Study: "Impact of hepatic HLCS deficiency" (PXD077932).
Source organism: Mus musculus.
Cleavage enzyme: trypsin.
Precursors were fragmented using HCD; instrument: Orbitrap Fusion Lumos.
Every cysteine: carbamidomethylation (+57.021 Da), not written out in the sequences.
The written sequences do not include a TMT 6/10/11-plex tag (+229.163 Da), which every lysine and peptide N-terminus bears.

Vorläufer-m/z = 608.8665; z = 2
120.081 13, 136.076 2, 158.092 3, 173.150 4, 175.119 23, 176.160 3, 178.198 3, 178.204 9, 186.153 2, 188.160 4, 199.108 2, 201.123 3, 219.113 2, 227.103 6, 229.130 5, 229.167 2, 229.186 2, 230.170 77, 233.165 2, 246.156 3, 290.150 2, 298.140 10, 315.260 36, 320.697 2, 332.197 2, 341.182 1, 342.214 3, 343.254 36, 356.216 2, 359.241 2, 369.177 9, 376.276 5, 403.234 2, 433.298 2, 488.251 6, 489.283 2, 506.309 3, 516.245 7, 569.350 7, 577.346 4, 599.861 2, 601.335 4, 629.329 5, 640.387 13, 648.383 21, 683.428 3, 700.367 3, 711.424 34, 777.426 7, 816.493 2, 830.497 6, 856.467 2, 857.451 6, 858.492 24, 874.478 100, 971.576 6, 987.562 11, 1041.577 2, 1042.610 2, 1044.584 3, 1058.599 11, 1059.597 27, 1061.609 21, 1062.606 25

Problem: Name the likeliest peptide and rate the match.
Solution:
#1 LPEAAFLAR, almost certain

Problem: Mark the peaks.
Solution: 120.081 is imm. F | 158.092 is y_1-NH3+ | 175.119 is y_1+ | 199.108 is int(PE-CO) | 219.113 is int(AF) | 227.103 is int(PE) | 229.130 is y_2-NH3+ | 230.170 is cleaved tag | 246.156 is y_2+ | 290.150 is int(AAF) | 298.140 is int(PEA) | 315.260 is a_1+ | 332.197 is int(AFL) | 342.214 is y_3-NH3+ | 343.254 is b_1+ | 359.241 is y_3+ | 369.177 is int(PEAA) | 403.234 is int(AAFL) | 489.283 is y_4-NH3+ | 506.309 is y_4+ | 516.245 is int(PEAAF) | 569.350 is b_3+ | 577.346 is y_5+ | 599.861 is precursor-H2O++ | 629.329 is int(PEAAFL) | 640.387 is b_4+ | 648.383 is y_6+ | 683.428 is a_5+ | 711.424 is b_5+ | 777.426 is y_7+ | 830.497 is a_6+ | 856.467 is y_8-H2O+ | 857.451 is y_8-NH3+ | 858.492 is b_6+ | 874.478 is y_8+ | 971.576 is b_7+ | 1042.610 is b_8+